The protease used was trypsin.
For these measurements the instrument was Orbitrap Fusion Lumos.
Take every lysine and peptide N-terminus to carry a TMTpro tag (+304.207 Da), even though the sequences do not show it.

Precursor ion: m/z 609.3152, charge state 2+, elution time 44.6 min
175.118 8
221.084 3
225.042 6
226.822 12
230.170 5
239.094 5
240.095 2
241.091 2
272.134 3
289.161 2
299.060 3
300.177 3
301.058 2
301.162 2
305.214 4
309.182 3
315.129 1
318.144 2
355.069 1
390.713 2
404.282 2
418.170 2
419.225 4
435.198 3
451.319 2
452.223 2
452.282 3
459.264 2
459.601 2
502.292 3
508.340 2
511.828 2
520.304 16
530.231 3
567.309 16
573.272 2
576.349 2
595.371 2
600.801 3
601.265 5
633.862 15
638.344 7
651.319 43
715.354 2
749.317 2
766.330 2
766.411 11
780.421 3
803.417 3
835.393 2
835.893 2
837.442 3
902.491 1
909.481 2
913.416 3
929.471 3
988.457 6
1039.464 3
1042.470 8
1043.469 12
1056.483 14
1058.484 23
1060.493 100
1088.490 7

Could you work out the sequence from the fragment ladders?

Charge 2+ and m/z 609.3152 put the neutral mass of the precursor at 1216.616 Da.

The y series is read from the C-terminus and starts from water plus a proton (19.018):
y1 175.118: +156.100 = R
y2 289.161: +114.043 = N
y3 452.223: +163.062 = Y
y5 651.319: +199.096 = tentatively A + Q, order unknown
Remaining mass between the last y ion and MH+: 566.30 = tentatively D + F, or M + M, after taking off the terminal +304.21, order unknown

Here is the b series, read from the N-terminus and starting from a proton (1.007):
b1 452.282: +451.275 = F with the terminal +304.21
b2 567.309: +115.027 = D
b3 638.344: +71.035 = A
b4 766.411: +128.067 = Q
b5 929.471: +163.060 = Y
From the last b ion to the whole peptide (MH+ - H2O): 270.14 = tentatively N + R, order unknown

So the match is FDAQYNR, and its mass works out to 1216.616 Da.

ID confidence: near certain
Identified fragments: 651.319 y5, 567.309 b2, 766.411 b4, 175.118 y1, 638.344 b3, 305.214 cleaved tag, 272.134 y2-NH3, 435.198 y3-NH3, 600.801 p-NH3++, 452.282 b1, 929.471 b5, 289.161 y2, 452.223 y3, 749.317 y6-NH3, 315.129 internal DAQ